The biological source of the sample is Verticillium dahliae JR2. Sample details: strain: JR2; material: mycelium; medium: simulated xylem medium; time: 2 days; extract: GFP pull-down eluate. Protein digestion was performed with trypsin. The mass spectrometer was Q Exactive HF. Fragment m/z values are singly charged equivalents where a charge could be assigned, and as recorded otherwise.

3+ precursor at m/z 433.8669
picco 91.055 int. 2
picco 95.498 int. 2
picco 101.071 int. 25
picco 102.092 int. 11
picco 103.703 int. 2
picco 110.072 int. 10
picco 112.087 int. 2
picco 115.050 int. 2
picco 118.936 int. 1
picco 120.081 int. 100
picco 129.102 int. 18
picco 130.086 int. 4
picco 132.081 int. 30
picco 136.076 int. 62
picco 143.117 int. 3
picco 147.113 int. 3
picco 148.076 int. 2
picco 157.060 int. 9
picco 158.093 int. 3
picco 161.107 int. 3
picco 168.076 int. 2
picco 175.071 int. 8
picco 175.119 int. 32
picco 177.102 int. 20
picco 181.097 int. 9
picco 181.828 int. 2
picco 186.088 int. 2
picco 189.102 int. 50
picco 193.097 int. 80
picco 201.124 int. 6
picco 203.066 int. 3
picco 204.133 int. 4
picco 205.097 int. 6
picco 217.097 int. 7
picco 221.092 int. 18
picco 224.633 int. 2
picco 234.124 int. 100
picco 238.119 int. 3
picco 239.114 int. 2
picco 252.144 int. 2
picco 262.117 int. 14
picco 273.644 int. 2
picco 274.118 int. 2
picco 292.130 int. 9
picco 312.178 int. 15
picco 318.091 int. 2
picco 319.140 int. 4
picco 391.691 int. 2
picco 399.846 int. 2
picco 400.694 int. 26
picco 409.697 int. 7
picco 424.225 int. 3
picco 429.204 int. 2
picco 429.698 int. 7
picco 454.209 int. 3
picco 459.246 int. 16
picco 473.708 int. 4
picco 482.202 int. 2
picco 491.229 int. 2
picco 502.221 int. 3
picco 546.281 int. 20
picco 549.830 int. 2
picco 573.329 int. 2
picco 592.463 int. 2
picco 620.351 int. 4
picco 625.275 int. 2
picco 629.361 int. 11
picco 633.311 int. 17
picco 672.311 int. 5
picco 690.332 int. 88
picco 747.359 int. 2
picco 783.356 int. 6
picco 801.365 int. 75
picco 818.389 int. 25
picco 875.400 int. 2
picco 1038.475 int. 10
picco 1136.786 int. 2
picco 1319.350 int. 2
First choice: [+57.0215]-GFGYQGSSFHR
How sure: highly likely, 85%
PTMs: carbamidomethylation on the N-terminus
Formula: C58H78N18O17
Calculated monoisotopic mass: 1298.5792 Da
Precursor mass error: -0.3 ppm
Bonds covered: 10 of 10
Protein: Peptidyl-prolyl cis-trans isomerase (BJF96_g9547, A0A2J8BQY5)
Protein's organism: Verticillium dahliae
Peak identities:
175.12 y1 +R
312.18 y2 +H
459.25 y3 +F
546.28 y4 +S
273.64 y4++
633.31 y5 +S
690.33 y6 +G
818.39 y7 +Q
409.70 y7++
491.23 y8++ +Y
1038.48 y9 +G
115.05 b1 +[+57.0215]-G
262.12 b2 +F
319.14 b3 +G
482.20 b4 +Y
158.09 y1-NH3
801.37 y7-NH3
400.69 y7-H2O++
234.12 a2
454.21 a4
157.06 internal SS-H2O
175.07 internal SS
177.10 internal FG-CO
186.09 internal QG
193.10 internal GY-CO
205.10 internal FG
221.09 internal GY
292.13 internal YQ
101.07 imm. Q
110.07 imm. H
112.09 imm. R-NH3
120.08 imm. F
136.08 imm. Y